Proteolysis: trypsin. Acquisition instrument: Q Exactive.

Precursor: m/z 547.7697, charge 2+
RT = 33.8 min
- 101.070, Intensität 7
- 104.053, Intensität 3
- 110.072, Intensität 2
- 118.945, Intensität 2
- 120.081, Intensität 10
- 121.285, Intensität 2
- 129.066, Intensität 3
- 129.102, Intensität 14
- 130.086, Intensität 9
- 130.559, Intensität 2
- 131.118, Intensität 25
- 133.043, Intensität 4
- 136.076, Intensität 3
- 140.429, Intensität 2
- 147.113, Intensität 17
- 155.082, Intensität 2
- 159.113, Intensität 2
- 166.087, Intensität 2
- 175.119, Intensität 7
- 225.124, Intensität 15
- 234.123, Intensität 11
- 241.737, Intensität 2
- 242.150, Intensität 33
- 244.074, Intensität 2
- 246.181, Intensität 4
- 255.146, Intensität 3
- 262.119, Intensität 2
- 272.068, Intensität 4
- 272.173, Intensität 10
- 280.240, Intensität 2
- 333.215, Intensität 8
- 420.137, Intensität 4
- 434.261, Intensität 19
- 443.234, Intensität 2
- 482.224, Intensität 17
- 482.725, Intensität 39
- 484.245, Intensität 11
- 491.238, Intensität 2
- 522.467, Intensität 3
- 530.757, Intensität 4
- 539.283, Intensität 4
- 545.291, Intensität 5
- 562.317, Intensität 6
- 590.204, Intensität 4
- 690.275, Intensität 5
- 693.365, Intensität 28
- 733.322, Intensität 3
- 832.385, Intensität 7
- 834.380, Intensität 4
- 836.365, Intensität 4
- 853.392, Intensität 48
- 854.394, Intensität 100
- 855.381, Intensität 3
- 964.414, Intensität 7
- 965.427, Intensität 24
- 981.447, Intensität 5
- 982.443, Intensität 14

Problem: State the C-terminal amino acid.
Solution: K, lysine.

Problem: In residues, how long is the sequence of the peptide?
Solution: 9 residues long.

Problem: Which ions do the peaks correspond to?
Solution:
- y1, 147.113
- y2, 246.181
- y3, 333.215
- y4, 434.261
- y5, 562.317
- y6, 693.365
- y7, 853.392
- y8, 981.447
- y8(2+), 491.238
- b2, 242.150
- y1-H2O, 129.102
- y1-NH3, 130.086
- y5-NH3, 545.291
- y7-NH3, 836.365
- y8-NH3, 964.414
- y8-H2O(2+), 482.224
- b2-NH3, 225.124
- int. QC(+57.02)M, 420.137
- immonium Q, 101.070
- immonium M, 104.053
- immonium C(cam), 133.043

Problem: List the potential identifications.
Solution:
1. IQC(+57.02)MQTSVK (almost certain, 99%)

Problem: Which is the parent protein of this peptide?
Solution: AT20528p (CG3213, A9UN17), residues 294 to 302 (other genes whose proteins hold it: 1).

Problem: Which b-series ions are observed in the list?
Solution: b2.